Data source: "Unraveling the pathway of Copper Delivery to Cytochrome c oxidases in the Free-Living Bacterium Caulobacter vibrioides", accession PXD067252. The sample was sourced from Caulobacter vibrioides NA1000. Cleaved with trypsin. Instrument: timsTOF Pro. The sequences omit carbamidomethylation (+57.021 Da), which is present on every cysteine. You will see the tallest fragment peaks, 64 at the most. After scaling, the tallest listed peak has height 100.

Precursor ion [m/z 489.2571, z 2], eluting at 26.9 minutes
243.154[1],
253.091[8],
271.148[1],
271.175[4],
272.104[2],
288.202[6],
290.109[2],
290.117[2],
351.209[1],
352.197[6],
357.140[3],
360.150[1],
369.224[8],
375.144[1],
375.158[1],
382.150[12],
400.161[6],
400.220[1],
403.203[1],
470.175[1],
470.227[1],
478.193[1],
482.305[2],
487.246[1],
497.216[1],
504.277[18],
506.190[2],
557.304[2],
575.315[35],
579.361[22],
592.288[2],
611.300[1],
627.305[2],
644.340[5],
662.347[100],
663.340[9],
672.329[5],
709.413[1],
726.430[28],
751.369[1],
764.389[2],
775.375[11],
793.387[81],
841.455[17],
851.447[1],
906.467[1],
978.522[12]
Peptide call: ALMSASEIR (0.99)
Modified residues: none
Chemical formula: C40H72N12O14S
Precursor error: -1.6 ppm
Explained intensity: 63%
Backbone bonds with an ion: 6 of 8
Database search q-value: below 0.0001
Protein match: Histidine ammonia-lyase (hutH, B8H2S1)
Location: 262-270
Precursor neutral mass: 976.500 Da
Stretches of unproven order: S6-E7, I8-R9
Matched peaks:
271.175: y2-NH3
272.104: MSA-H2O internal
288.202: y2
290.117: MSA internal
400.220: y3-NH3
403.203: b4
487.246: y4-NH3
504.277: y4
557.304: y5-H2O
575.315: y5
644.340: y6-H2O
662.347: y6
775.375: y7-H2O
793.387: y7
906.467: y8
Likely interfering peptide: HDFPLPPR, 2+, precursor 489.76. Ions: b2 253.091, y3 369.224, b3 400.161, b4 497.216, y5 579.361, y6 726.430, y7 841.455